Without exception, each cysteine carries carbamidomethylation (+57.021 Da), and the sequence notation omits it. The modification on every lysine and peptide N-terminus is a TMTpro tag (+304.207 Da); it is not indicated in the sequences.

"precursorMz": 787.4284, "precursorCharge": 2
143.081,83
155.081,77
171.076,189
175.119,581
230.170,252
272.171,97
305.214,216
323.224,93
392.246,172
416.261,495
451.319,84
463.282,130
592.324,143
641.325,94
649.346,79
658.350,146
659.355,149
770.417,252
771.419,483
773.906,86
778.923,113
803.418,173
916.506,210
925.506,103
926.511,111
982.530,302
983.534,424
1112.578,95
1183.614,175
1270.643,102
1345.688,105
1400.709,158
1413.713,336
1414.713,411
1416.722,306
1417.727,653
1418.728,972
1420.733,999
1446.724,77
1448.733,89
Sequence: SAEGPGLPTGVER [99%]
Mods: only the fixed ones
Chemical formula: C61[13C]7H113N17[15N]2O23
Calculated mass: 1572.8432 Da
Explained intensity: 25%
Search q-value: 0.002
Precursor neutral mass: 1572.842 Da
Order not fixed by the main ion series: P5-G6, P8-E12
Fragment ions: 175.119 (y1), 305.214 (whole tag), 392.246 (b1), 463.282 (b2), 592.324 (b3), 641.325 (y6-NH3), 649.346 (b4), 658.350 (y6), 803.418 (b6), 916.506 (b7), 925.506 (y9), 926.511 (y9+i), 982.530 (y10)

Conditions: The biological source of the sample is Homo sapiens. Proteins were cut into peptides with trypsin. Fragmentation by HCD; spectra measured on Orbitrap Exploris 480.